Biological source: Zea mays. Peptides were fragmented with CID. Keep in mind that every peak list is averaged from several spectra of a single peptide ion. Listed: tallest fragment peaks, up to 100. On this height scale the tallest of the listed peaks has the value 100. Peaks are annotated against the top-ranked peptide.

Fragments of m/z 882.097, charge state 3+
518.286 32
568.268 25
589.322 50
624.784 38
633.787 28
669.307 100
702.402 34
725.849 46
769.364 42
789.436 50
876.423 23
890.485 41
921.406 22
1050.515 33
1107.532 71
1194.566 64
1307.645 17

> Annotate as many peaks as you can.
m/z 518.286: y4
m/z 589.322: y5 +A
m/z 702.402: y6 +L
m/z 789.436: y7 +S
m/z 890.485: y8 +T
m/z 1050.515: y9 +C[Carbamidomethyl]
m/z 1107.532: y10 +G
m/z 1194.566: y11 +S
m/z 1307.645: y12 +L
m/z 921.406: b7
m/z 568.268: b9^2+ +LT
m/z 633.787: b10^2+ +M
m/z 669.307: b11^2+ +A
m/z 725.849: b12^2+ +L
m/z 769.364: b13^2+ +S
m/z 624.784: b10-H2O^2+

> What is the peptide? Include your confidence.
{"MLRDEFELTMALSGC[Carbamidomethyl]TSLAEITR": "99%"}

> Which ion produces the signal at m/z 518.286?
The annotation at m/z 518.286 is y4, which stands for the last 4 residues (EITR), charge 1+.

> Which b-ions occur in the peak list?
b7, b9, b10, b11, b12 and b13.

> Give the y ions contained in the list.
y4, y5, y6, y7, y8, y9, y10, y11 and y12.

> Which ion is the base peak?
What appears at m/z 669.307 is b11^2+, namely the first 11 residues (MLRDEFELTMA), charge 2+.